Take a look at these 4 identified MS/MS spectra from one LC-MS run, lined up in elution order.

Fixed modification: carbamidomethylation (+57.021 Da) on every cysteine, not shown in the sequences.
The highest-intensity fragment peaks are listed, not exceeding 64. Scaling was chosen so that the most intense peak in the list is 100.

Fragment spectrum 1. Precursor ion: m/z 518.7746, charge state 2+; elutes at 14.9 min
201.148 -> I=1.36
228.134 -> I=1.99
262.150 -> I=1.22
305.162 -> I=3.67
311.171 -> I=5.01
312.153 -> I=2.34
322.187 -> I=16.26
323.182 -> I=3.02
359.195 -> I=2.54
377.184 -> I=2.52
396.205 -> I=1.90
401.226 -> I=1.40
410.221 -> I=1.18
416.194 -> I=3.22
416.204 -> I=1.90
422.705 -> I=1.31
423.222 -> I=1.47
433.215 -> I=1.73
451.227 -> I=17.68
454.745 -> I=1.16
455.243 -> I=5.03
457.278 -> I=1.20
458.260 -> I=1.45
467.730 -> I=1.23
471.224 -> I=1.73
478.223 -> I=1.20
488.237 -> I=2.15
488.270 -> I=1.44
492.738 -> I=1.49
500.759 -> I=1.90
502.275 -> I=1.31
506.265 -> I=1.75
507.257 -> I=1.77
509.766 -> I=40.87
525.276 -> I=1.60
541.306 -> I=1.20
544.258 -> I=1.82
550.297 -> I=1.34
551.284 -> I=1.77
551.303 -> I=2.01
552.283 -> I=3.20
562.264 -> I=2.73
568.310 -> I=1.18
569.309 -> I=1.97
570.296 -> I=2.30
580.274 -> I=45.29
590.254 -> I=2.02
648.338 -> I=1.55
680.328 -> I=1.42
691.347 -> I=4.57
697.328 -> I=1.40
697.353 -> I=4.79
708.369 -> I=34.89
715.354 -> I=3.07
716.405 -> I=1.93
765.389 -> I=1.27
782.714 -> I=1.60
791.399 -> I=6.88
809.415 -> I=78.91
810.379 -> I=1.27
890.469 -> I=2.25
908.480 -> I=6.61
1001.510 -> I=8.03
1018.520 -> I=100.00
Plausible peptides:
1) QVTKEEFR	99%
Calculated monoisotopic mass: 1035.5349 Da
Precursor error: -0.3 ppm
Annotation:
201.148 -> I=1.36 = ?
228.134 -> I=1.99 = b2
262.150 -> I=1.22 = ?
305.162 -> I=3.67 = y2-NH3
311.171 -> I=5.01 = b3-H2O
312.153 -> I=2.34 = b3-NH3
322.187 -> I=16.26 = y2
323.182 -> I=3.02 = ?
359.195 -> I=2.54 = ?
377.184 -> I=2.52 = ?
396.205 -> I=1.90 = y6-H2O 2+
401.226 -> I=1.40 = ?
410.221 -> I=1.18 = ?
416.194 -> I=3.22 = ?
416.204 -> I=1.90 = ?
422.705 -> I=1.31 = b7-H2O 2+
423.222 -> I=1.47 = ?
433.215 -> I=1.73 = y3-H2O
451.227 -> I=17.68 = y3
454.745 -> I=1.16 = y7 2+
455.243 -> I=5.03 = ?
457.278 -> I=1.20 = b4
458.260 -> I=1.45 = int(VTKE)
467.730 -> I=1.23 = ?
471.224 -> I=1.73 = ?
478.223 -> I=1.20 = ?
488.237 -> I=2.15 = int(TKEE)
488.270 -> I=1.44 = ?
492.738 -> I=1.49 = ?
500.759 -> I=1.90 = ?
502.275 -> I=1.31 = ?
506.265 -> I=1.75 = ?
507.257 -> I=1.77 = ?
509.766 -> I=40.87 = p-H2O 2+
525.276 -> I=1.60 = ?
541.306 -> I=1.20 = ?
544.258 -> I=1.82 = ?
550.297 -> I=1.34 = ?
551.284 -> I=1.77 = ?
551.303 -> I=2.01 = ?
552.283 -> I=3.20 = ?
562.264 -> I=2.73 = y4-H2O
568.310 -> I=1.18 = b5-H2O
569.309 -> I=1.97 = ?
570.296 -> I=2.30 = ?
580.274 -> I=45.29 = y4
590.254 -> I=2.02 = ?
648.338 -> I=1.55 = ?
680.328 -> I=1.42 = ?
691.347 -> I=4.57 = y5-NH3
697.328 -> I=1.40 = ?
697.353 -> I=4.79 = b6-H2O
708.369 -> I=34.89 = y5
715.354 -> I=3.07 = b6
716.405 -> I=1.93 = ?
765.389 -> I=1.27 = ?
782.714 -> I=1.60 = ?
791.399 -> I=6.88 = y6-H2O
809.415 -> I=78.91 = y6
810.379 -> I=1.27 = ?
890.469 -> I=2.25 = y7-H2O
908.480 -> I=6.61 = y7
1001.510 -> I=8.03 = ?
1018.520 -> I=100.00 = ?

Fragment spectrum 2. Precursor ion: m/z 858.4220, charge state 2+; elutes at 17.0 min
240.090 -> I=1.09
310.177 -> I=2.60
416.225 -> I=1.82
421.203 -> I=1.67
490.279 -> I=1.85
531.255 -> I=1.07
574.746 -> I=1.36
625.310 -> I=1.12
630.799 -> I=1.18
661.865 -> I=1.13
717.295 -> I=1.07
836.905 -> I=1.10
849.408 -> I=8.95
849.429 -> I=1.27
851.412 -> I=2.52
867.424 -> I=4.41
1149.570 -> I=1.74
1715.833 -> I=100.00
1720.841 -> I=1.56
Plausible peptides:
1) TTGRPAPADPNAQEYK	90%
Calculated monoisotopic mass: 1714.8275 Da
Precursor error: +1.2 ppm
Annotation:
240.090 -> I=1.09 = ?
310.177 -> I=2.60 = y2
416.225 -> I=1.82 = b4
421.203 -> I=1.67 = y3-H2O
490.279 -> I=1.85 = ?
531.255 -> I=1.07 = b11-NH3 2+
574.746 -> I=1.36 = ?
625.310 -> I=1.12 = ?
630.799 -> I=1.18 = b13-NH3 2+
661.865 -> I=1.13 = ?
717.295 -> I=1.07 = ?
836.905 -> I=1.10 = ?
849.408 -> I=8.95 = y7
849.429 -> I=1.27 = b9-H2O
851.412 -> I=2.52 = ?
867.424 -> I=4.41 = b9
1149.570 -> I=1.74 = b12
1715.833 -> I=100.00 = p
1720.841 -> I=1.56 = ?

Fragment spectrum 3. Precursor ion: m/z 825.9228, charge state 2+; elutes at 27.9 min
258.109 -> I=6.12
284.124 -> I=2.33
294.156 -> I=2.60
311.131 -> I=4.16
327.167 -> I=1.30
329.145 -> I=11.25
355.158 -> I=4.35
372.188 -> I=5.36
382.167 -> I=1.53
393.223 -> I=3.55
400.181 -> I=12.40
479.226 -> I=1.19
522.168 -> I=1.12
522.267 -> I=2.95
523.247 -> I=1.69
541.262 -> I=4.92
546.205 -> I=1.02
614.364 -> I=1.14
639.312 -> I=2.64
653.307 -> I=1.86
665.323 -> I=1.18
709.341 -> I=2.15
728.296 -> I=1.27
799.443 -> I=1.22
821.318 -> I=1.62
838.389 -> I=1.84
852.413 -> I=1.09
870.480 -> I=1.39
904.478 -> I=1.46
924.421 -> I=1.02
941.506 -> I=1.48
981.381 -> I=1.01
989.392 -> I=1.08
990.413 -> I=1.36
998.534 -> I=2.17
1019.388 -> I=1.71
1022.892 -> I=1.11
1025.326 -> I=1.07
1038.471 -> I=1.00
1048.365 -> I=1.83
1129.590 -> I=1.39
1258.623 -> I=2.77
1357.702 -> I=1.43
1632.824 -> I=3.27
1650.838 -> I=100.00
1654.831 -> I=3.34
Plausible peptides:
1) HGVVEMGAAANTPQLR	90%
Calculated monoisotopic mass: 1649.8308 Da
Precursor error: +0.2 ppm
Annotation:
258.109 -> I=6.12 = ?
284.124 -> I=2.33 = ?
294.156 -> I=2.60 = b3
311.131 -> I=4.16 = ?
327.167 -> I=1.30 = ?
329.145 -> I=11.25 = ?
355.158 -> I=4.35 = ?
372.188 -> I=5.36 = ?
382.167 -> I=1.53 = ?
393.223 -> I=3.55 = b4
400.181 -> I=12.40 = ?
479.226 -> I=1.19 = ?
522.168 -> I=1.12 = ?
522.267 -> I=2.95 = b5
523.247 -> I=1.69 = ?
541.262 -> I=4.92 = ?
546.205 -> I=1.02 = ?
614.364 -> I=1.14 = y5
639.312 -> I=2.64 = ?
653.307 -> I=1.86 = b6
665.323 -> I=1.18 = ?
709.341 -> I=2.15 = ?
728.296 -> I=1.27 = ?
799.443 -> I=1.22 = y7
821.318 -> I=1.62 = ?
838.389 -> I=1.84 = ?
852.413 -> I=1.09 = b9
870.480 -> I=1.39 = y8
904.478 -> I=1.46 = ?
924.421 -> I=1.02 = ?
941.506 -> I=1.48 = y9
981.381 -> I=1.01 = ?
989.392 -> I=1.08 = ?
990.413 -> I=1.36 = ?
998.534 -> I=2.17 = y10
1019.388 -> I=1.71 = ?
1022.892 -> I=1.11 = ?
1025.326 -> I=1.07 = ?
1038.471 -> I=1.00 = ?
1048.365 -> I=1.83 = ?
1129.590 -> I=1.39 = y11
1258.623 -> I=2.77 = y12
1357.702 -> I=1.43 = y13
1632.824 -> I=3.27 = ?
1650.838 -> I=100.00 = p
1654.831 -> I=3.34 = ?

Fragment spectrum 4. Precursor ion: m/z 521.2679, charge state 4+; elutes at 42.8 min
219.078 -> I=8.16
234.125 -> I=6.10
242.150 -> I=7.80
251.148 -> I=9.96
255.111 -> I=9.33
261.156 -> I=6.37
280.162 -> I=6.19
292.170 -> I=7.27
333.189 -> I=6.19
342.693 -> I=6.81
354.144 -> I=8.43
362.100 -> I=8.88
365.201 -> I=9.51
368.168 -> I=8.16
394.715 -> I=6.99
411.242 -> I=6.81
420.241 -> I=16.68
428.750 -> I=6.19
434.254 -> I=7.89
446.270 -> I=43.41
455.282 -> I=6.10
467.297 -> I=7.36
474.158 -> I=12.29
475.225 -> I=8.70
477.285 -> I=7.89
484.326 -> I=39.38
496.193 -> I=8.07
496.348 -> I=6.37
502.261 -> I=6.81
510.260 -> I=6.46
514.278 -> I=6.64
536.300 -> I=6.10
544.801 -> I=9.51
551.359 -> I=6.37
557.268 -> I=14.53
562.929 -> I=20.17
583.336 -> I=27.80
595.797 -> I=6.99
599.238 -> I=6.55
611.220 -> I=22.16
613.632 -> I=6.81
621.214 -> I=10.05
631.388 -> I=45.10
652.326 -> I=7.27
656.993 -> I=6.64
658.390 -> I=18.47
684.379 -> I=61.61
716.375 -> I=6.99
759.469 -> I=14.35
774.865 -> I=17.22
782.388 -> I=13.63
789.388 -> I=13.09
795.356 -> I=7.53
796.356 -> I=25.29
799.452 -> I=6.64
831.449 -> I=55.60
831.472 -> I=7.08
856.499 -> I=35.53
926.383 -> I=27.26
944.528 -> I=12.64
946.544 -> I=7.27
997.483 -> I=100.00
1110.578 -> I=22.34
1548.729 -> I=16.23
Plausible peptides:
1) LVALHGWDDMIFTHISAR	99%
Calculated monoisotopic mass: 2081.0517 Da
Precursor error: -4.4 ppm
Annotation:
219.078 -> I=8.16 = ?
234.125 -> I=6.10 = ?
242.150 -> I=7.80 = ?
251.148 -> I=9.96 = ?
255.111 -> I=9.33 = ?
261.156 -> I=6.37 = ?
280.162 -> I=6.19 = ?
292.170 -> I=7.27 = y5 2+
333.189 -> I=6.19 = y3
342.693 -> I=6.81 = y6 2+
354.144 -> I=8.43 = ?
362.100 -> I=8.88 = int(DDM)
365.201 -> I=9.51 = ?
368.168 -> I=8.16 = ?
394.715 -> I=6.99 = ?
411.242 -> I=6.81 = ?
420.241 -> I=16.68 = ?
428.750 -> I=6.19 = ?
434.254 -> I=7.89 = ?
446.270 -> I=43.41 = y4
455.282 -> I=6.10 = ?
467.297 -> I=7.36 = ?
474.158 -> I=12.29 = ?
475.225 -> I=8.70 = ?
477.285 -> I=7.89 = ?
484.326 -> I=39.38 = ?
496.193 -> I=8.07 = int(HGWD)
496.348 -> I=6.37 = ?
502.261 -> I=6.81 = ?
510.260 -> I=6.46 = ?
514.278 -> I=6.64 = ?
536.300 -> I=6.10 = ?
544.801 -> I=9.51 = ?
551.359 -> I=6.37 = ?
557.268 -> I=14.53 = ?
562.929 -> I=20.17 = ?
583.336 -> I=27.80 = y5
595.797 -> I=6.99 = y10 2+
599.238 -> I=6.55 = ?
611.220 -> I=22.16 = ?
613.632 -> I=6.81 = ?
621.214 -> I=10.05 = ?
631.388 -> I=45.10 = ?
652.326 -> I=7.27 = ?
656.993 -> I=6.64 = y17 3+
658.390 -> I=18.47 = ?
684.379 -> I=61.61 = y6
716.375 -> I=6.99 = ?
759.469 -> I=14.35 = ?
774.865 -> I=17.22 = y13 2+
782.388 -> I=13.63 = ?
789.388 -> I=13.09 = ?
795.356 -> I=7.53 = ?
796.356 -> I=25.29 = ?
799.452 -> I=6.64 = ?
831.449 -> I=55.60 = y7
831.472 -> I=7.08 = ?
856.499 -> I=35.53 = ?
926.383 -> I=27.26 = ?
944.528 -> I=12.64 = y8
946.544 -> I=7.27 = ?
997.483 -> I=100.00 = ?
1110.578 -> I=22.34 = ?
1548.729 -> I=16.23 = y13

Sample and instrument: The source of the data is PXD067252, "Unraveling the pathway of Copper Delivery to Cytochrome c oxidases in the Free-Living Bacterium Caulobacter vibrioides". Source organism: Caulobacter vibrioides NA1000. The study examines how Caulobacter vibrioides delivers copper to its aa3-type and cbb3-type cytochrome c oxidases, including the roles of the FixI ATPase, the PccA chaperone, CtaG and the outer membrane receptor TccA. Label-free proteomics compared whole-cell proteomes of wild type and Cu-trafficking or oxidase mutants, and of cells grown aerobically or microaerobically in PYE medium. Experimental condition: strain: NA1000; material: whole cells. Protein cleavage by trypsin. Acquisition instrument: timsTOF Pro.